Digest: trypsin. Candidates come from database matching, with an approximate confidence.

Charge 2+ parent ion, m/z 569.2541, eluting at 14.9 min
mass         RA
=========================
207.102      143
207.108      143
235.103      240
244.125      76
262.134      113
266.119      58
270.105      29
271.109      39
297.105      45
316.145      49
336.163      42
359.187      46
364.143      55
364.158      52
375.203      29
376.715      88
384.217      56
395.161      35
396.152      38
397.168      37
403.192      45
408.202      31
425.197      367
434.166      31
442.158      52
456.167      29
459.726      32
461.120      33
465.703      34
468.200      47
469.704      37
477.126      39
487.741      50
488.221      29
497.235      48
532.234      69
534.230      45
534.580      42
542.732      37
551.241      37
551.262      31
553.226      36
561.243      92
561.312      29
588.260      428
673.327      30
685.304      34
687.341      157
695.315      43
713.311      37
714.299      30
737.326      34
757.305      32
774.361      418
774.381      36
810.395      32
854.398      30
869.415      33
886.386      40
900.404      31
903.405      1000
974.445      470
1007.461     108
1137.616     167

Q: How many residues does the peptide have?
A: 9 residues.

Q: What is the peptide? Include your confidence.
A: YAESVYYDK
Conf.: 0.99

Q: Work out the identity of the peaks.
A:
a2: 207.108
b2: 235.103
y2-H2O: 244.125
y2: 262.134
int(ESV): 316.145
b3: 364.143
y3: 425.197
int(YYD): 442.158
b5-H2O: 532.234
y4: 588.260
y5: 687.341
b6-H2O: 695.315
b6: 713.311
y6: 774.361
y7-NH3: 886.386
y7: 903.405
y8: 974.445

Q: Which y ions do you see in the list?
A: y2, y3, y4, y5, y6, y7 and y8.